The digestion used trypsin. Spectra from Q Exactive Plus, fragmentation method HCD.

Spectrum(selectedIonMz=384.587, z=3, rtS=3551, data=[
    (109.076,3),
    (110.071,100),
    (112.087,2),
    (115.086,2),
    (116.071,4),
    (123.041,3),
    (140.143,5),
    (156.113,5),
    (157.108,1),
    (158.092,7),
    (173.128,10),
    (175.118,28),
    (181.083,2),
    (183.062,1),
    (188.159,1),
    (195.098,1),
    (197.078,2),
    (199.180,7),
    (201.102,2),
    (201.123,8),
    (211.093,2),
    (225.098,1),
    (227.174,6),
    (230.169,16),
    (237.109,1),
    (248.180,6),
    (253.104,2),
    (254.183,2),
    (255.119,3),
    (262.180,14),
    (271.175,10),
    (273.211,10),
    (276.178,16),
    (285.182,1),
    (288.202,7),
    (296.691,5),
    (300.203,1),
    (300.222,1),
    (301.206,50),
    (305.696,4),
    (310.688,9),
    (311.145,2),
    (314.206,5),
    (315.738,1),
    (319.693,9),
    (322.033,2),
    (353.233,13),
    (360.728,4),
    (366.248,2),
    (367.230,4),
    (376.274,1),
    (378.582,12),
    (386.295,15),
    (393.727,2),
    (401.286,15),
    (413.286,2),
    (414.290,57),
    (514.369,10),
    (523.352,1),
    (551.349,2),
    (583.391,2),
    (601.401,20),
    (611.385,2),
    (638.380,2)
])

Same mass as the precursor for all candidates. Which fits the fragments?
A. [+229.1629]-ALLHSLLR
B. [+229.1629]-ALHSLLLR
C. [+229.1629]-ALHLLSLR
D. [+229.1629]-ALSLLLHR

B: [+229.1629]-ALHSLLLR. Totals of matched b and y ions: 5 for A, 11 for B, 7 for C and 3 for D.

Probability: 99%
Peaks accounted for:
175.118,y1 +R
288.202,y2 +L
401.286,y3 +L
514.369,y4 +L
601.401,y5 +S
301.206,b1 +[+229.1629]-A
414.290,b2 +L
551.349,b3 +H
276.178,b3 2+
638.380,b4 +S
319.693,b4 2+
157.108,y1-H2O
158.092,y1-NH3
271.175,y2-NH3
583.391,y5-H2O
360.728,y6-H2O 2+
310.688,b4-H2O 2+
367.230,b5-H2O 2+
273.211,a1
386.295,a2
523.352,a3
378.582,p-H2O 3+
173.128,int(SL-CO)
199.180,int(LL-CO)
201.123,int(SL)
225.098,int(HS)
227.174,int(LL)
314.206,int(SLL)
110.071,immonium H
112.087,immonium R-NH3
230.169,cleaved tag